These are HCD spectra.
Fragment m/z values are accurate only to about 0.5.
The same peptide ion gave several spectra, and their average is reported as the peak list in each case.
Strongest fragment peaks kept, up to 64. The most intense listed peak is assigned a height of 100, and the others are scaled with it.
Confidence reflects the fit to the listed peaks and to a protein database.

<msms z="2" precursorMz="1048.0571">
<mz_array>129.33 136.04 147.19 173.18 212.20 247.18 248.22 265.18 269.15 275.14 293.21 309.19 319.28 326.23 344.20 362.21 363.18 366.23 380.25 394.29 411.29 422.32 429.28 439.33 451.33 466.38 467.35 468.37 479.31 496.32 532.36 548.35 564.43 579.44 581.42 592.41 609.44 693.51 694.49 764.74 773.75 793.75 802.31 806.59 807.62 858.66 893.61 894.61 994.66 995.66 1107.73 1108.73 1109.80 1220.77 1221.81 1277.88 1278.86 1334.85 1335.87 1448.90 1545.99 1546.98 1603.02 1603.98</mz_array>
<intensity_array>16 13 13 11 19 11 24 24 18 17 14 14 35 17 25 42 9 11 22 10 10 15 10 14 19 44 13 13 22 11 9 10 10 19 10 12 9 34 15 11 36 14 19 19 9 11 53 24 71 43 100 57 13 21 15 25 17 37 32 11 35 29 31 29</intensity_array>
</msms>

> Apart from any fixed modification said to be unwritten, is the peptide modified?
None to report.

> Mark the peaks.
147.19 (y1), 248.22 (y2), 319.28 (y3), 466.38 (y4), 579.44 (y5), 693.51 (y6), 806.59 (y7), 893.61 (y8), 994.66 (y9), 1107.73 (y10), 1220.77 (y11), 1277.88 (y12), 1334.85 (y13), 1448.90 (y14), 1545.99 (y15), 773.75 (y15(2+)), 1603.02 (y16), 802.31 (y16(2+)), 858.66 (y17(2+)), 293.21 (b2), 380.25 (b3), 275.14 (b2-18), 362.21 (b3-18), 532.36 (b5-18), 265.18 (a2), 136.04 (imm(Y)), 363.18 (b3-18+i), 467.35 (y4+i), 694.49 (y6+i), 807.62 (y7+i), 894.61 (y8+i), 995.66 (y9+i), 1108.73 (y10+i), 1221.81 (y11+i), 1278.86 (y12+i), 1335.87 (y13+i), 1546.98 (y15+i), 1603.98 (y16+i)

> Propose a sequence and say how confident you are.
#1 EYSLGPNGGILTSLNLFATK | 99%

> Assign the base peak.
That peak, m/z 1107.73, is y10: the last 10 residues (LTSLNLFATK), charge 1+.

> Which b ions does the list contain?
b2 and b3.